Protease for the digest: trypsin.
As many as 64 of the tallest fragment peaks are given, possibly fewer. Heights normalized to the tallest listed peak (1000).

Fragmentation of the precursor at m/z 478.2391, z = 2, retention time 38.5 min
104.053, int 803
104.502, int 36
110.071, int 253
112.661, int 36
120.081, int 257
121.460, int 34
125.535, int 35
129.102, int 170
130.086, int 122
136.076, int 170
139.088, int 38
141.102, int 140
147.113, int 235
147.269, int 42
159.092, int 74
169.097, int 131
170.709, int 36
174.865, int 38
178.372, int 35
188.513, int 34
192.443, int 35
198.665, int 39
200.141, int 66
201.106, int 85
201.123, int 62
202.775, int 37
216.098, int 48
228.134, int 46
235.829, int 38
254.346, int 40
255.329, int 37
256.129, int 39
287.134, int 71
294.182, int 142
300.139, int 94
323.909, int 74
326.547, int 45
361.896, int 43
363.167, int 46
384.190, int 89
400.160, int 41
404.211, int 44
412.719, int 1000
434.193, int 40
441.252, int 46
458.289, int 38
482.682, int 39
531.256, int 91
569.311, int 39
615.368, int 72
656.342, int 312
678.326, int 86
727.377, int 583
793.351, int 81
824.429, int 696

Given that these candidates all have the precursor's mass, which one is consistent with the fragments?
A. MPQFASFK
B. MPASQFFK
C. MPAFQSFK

MPASQFFK, choice B.

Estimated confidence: confident
Assigned peaks:
y1 +K	147.113
y2 +F	294.182
y3 +F	441.252
y4 +Q	569.311
y5 +S	656.342
y6 +A	727.377
y7 +P	824.429
y7²⁺	412.719
b3 +MPA	300.139
y1-H2O	129.102
y1-NH3	130.086
y7-NH3²⁺	404.211
a2	201.106
int(PA-CO)	141.102
int(PA)	169.097
int(SQ)	216.098
int(PAS)	256.129
int(ASQ)	287.134
int(SQF)	363.167
int(PASQ)	384.190
int(PASQF)	531.256
int(PASQFF)	678.326
imm. M	104.053
imm. F	120.081